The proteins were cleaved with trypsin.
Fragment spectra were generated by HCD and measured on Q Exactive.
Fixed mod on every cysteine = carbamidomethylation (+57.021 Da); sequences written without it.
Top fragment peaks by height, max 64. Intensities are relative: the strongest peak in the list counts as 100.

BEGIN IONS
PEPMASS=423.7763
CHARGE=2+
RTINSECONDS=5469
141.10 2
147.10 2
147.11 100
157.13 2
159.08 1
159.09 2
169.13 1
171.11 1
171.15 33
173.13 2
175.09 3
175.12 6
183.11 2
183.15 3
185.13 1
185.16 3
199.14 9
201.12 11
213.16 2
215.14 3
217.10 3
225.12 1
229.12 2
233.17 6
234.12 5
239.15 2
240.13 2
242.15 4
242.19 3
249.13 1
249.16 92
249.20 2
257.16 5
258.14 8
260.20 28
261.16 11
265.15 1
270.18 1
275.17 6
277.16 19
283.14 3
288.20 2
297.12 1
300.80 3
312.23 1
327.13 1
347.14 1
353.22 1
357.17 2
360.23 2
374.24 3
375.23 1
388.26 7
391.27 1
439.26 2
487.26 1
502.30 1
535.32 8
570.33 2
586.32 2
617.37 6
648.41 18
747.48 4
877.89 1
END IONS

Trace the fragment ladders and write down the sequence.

Taking the precursor at m/z 423.7763 with its charge of 2+, we get a neutral mass of 845.538 Da.

Reading the y ions from the C-terminus, with water plus a proton (19.018) as the start:
y1 147.11: +128.09 = K
y2 275.17: +128.06 = Q
y3 388.26: +113.09 = L/I
y4 535.32: +147.06 = F
y5 648.41: +113.09 = L/I
y6 747.48: +99.07 = V
From: last y ion; to: whole peptide (MH+); difference: 99.07 = V

b series (read from the N-terminus; start 1.007, a proton):
b2 199.14: +198.13 = possibly V + V
b3 312.23: +113.09 = L/I

Record: peptide VVLFLQK, matched; mass 845.537 Da, calculated. Caveat: nothing in these steps tells L from I.

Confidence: 99%
Ion assignments:
147.11	y1
275.17	y2
388.26	y3
535.32	y4
648.41	y5
747.48	y6
374.24	y6++
199.14	b2
312.23	b3
257.16	y2-H2O
258.14	y2-NH3
171.15	a2
185.16	internal-VL-CO
213.16	internal-VL
233.17	internal-LF-CO
242.15	internal-LQ
261.16	internal-LF
360.23	internal-VLF
502.30	internal-LFLQ